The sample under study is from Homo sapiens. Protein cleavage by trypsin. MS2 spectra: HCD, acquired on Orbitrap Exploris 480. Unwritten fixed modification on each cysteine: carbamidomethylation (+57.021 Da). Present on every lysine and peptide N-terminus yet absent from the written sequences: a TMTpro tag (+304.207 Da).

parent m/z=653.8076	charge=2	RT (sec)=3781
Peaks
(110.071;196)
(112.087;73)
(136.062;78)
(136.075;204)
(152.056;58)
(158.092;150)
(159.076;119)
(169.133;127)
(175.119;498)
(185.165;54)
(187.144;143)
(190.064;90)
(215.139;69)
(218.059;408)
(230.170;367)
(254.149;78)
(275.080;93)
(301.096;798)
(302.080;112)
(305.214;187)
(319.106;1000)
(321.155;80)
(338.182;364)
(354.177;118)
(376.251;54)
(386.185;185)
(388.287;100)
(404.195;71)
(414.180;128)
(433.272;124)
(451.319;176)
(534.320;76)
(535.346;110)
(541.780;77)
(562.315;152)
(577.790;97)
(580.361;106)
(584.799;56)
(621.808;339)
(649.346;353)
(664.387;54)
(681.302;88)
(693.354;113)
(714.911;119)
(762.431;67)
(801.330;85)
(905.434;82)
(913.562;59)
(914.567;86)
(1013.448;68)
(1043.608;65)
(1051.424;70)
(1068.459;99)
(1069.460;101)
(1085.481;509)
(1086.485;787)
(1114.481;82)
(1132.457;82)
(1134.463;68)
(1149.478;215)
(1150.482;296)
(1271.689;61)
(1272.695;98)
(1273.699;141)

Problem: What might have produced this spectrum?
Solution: QEMM(ox)EYR [strong, 90%]; or QEM(ox)MEYR [very weak, 5%]
The doubt is over which residue is modified.

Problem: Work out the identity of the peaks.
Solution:
| m/z | ion |
|---|---|
| 112.087 | imm R-NH3 |
| 136.075 | imm Y |
| 158.092 | y1-NH3 |
| 175.119 | y1 |
| 305.214 | whole tag |
| 321.155 | y2-NH3 |
| 338.182 | y2 |
| 433.272 | b1 |
| 534.320 | a2 |
| 562.315 | b2 |
| 621.808 | precursor-CH4SO(2+) |
| 681.302 | y5-CH4SO |
| 693.354 | b3 |
| 905.434 | b5-CH4SO |
| 1114.481 | b6-H2O |
Another precursor seems to contribute: ASADLM(ox)SYCEEHAR, 3+, precursor 653.97. Ions: b4 649.346, b5 762.431, y6 801.330, y8 1051.424